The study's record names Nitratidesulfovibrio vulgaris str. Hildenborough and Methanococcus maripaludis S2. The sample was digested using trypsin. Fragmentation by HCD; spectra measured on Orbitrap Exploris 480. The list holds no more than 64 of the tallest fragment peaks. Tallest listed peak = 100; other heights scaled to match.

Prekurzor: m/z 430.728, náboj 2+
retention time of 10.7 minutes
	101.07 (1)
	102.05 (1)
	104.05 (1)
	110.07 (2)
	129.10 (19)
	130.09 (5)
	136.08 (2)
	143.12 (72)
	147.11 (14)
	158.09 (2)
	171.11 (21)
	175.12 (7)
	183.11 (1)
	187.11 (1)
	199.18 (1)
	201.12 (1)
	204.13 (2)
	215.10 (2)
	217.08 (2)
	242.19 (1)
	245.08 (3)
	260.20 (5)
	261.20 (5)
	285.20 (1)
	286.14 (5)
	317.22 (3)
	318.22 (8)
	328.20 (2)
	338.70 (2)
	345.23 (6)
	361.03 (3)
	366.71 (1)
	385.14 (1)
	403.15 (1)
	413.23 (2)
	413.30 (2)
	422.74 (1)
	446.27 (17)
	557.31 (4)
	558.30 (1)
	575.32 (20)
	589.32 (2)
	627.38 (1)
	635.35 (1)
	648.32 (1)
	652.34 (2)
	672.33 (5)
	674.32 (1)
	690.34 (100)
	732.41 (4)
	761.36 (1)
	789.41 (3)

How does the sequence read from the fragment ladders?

The precursor ion at m/z 430.728 carries charge 2+, so its neutral mass is 859.441 Da.

y ions read from the C-terminal end; the starting point is water plus a proton (19.018):
y1 175.12: +156.10 = R
y3 345.23: +170.11 = a gap consistent with A + V, or G + L/I
y4 446.27: +101.04 = T
y5 575.32: +129.05 = E
y6 690.34: +115.02 = D
y7 789.41: +99.07 = V
Last y ion to MH+: 71.04 = A

b ladder (N-terminus first), start = proton (1.007):
b2 171.11: +170.10 = a gap consistent with A + V, or G + L/I
b3 286.14: +115.03 = D

These steps get as far as AVDET<gap 170.11>R, leaving the gaps open.

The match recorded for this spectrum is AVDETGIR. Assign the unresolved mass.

Gap 170.11 -> GI (170.106)
Total: 859.440 Da calculated, 859.441 Da from the precursor.

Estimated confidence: 0.99
Fragment assignments:
102.05,imm. E
143.12,a2
158.09,y1-NH3
171.11,b2
175.12,y1
187.11,VD-CO internal
215.10,VD internal
217.08,DE-CO internal
245.08,DE internal
286.14,b3
328.20,y3-NH3
345.23,y3
403.15,DETG internal
446.27,y4
557.31,y5-H2O
575.32,y5
672.33,y6-H2O
690.34,y6
789.41,y7